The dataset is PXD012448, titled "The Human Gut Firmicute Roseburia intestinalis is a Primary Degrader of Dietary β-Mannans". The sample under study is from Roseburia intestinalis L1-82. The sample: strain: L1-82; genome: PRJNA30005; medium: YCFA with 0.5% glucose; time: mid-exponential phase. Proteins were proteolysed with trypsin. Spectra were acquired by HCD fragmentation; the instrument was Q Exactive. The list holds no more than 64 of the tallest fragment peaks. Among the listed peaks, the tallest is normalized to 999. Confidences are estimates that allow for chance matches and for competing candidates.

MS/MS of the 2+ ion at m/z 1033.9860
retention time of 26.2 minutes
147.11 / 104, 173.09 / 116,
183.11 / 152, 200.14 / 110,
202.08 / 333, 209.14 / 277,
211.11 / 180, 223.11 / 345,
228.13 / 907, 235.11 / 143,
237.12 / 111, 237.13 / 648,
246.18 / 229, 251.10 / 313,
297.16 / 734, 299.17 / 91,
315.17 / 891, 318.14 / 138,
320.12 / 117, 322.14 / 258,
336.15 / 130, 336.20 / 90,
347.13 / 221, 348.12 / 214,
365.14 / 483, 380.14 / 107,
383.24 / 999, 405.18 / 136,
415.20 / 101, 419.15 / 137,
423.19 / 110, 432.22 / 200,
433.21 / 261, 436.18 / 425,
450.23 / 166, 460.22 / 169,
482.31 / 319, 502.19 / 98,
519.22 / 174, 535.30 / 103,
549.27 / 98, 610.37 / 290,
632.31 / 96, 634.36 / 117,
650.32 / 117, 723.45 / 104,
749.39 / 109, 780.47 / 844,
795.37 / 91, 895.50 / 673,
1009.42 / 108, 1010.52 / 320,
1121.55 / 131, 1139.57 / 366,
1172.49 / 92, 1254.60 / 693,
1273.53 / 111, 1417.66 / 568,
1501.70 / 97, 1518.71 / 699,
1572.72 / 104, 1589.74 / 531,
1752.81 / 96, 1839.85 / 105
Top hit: INSYATYDEDDGIQVHVK
ID confidence: confident
Elemental formula: C90H135N23O33 | Monoisotopic mass: 2065.9593 Da | Precursor mass error: -0.9 ppm | Matched intensity: 84% | Bond coverage: 16 of 17 | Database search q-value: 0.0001 | Precursor neutral mass: 2065.957 Da | Order taken from the database: I1-N2
Identified fragments: 383.24: y3, 228.13: b2, 315.17: b3, 780.47: y7, 297.16: b3-H2O, 1518.71: y13, 1254.60: y11, 895.50: y8, 237.13: VH internal, 1417.66: y12, 1589.74: y14, 365.14: NSY internal, 436.18: NSYA internal, 1139.57: y10, 223.11: SY-CO internal, 202.08: NS internal, 1010.52: y9, 482.31: y4, 251.10: SY internal, 610.37: y5, 209.14: VH-CO internal, 322.14: SYA internal, 246.18: y2, 347.13: NSY-H2O internal, 211.11: b2-NH3, 460.22: b4-H2O, 235.11: YA internal, 318.14: YAT-H2O internal, 1121.55: y10-H2O, 336.15: YAT internal, 173.09: AT internal, 200.14: a2, 423.19: SYAT internal, 380.14: TYD internal, 1839.85: y16, 1572.72: y14-NH3, 723.45: y6, 147.11: y1, 549.27: b5, 1752.81: y15, 632.31: b6-H2O, 299.17: GIQ internal, 795.37: y14++, 336.20: VHV internal